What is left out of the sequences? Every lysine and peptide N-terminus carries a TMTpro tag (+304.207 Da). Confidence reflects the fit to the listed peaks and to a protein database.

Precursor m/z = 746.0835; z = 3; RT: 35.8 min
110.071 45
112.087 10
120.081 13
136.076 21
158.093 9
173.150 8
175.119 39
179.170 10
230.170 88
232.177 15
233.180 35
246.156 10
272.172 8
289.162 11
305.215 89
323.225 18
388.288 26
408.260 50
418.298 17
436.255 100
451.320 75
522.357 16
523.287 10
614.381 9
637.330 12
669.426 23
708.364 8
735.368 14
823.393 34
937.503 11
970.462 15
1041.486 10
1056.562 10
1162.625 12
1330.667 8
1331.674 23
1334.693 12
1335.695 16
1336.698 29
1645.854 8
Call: MPSDSDDSLTKK (fairly confident)
Mods: only the fixed ones
Elemental formula: C77[13C]21H165N17[15N]6O32S
Monoisotopic mass: 2235.2238 Da
Precursor error: +2.2 ppm
Explained intensity: 34%
Cleavages seen: 3 of 11
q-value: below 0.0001
Neutral mass: 2235.229 Da
Assignments: 451.320 [y1], 436.255 [b1], 735.368 [b4], 408.260 [a1], 305.215 [whole tag]

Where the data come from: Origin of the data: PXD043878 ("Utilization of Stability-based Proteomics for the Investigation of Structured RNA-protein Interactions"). In terms of species, the sample is from Homo sapiens. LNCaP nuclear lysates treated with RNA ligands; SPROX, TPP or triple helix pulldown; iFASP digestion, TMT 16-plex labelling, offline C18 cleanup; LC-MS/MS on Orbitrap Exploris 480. The sample: strain: LNCaP; material: nuclear lysate. Proteolysis: trypsin. The instrument in this experiment was Orbitrap Exploris 480; ions were fragmented by HCD.